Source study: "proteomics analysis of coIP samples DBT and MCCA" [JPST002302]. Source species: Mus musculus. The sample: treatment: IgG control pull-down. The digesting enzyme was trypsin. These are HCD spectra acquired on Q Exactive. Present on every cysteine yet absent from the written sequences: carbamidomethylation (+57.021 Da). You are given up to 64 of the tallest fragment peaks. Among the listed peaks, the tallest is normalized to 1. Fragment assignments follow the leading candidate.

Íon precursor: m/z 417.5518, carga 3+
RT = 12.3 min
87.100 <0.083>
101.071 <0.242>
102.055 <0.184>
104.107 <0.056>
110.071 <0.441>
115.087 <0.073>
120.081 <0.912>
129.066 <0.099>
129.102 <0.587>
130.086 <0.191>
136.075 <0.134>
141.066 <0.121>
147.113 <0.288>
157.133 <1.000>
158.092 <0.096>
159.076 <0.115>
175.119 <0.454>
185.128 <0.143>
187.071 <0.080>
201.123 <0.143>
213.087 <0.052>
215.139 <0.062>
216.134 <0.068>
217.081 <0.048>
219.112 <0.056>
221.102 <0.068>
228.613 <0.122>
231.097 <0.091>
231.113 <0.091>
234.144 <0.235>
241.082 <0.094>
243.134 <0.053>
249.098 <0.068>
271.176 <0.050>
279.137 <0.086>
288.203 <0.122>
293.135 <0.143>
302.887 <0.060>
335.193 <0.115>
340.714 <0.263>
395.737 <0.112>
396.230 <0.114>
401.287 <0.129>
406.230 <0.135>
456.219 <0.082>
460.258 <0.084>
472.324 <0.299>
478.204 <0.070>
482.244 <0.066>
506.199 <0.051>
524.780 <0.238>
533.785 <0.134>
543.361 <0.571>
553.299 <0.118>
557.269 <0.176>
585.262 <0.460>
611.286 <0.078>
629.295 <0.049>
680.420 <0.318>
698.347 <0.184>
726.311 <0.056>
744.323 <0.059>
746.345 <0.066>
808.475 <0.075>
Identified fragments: 120.081 = F immonium; 129.102 = y(1)-H2O; 585.262 = b(5); 147.113 = y(1); 524.780 = y(9)-H2O++; 234.144 = y(2); 130.086 = y(1)-NH3; 102.055 = E immonium; 698.347 = b(6); 557.269 = a(5); 293.135 = b(5)++; 406.230 = y(4); 533.785 = y(9)++; 228.613 = b(4)++; 553.299 = y(5); 335.193 = y(3); 456.219 = b(4); 216.134 = y(2)-H2O
Rank 1: [+26.0157]-ASRDEIFATSK (prob. 0.75)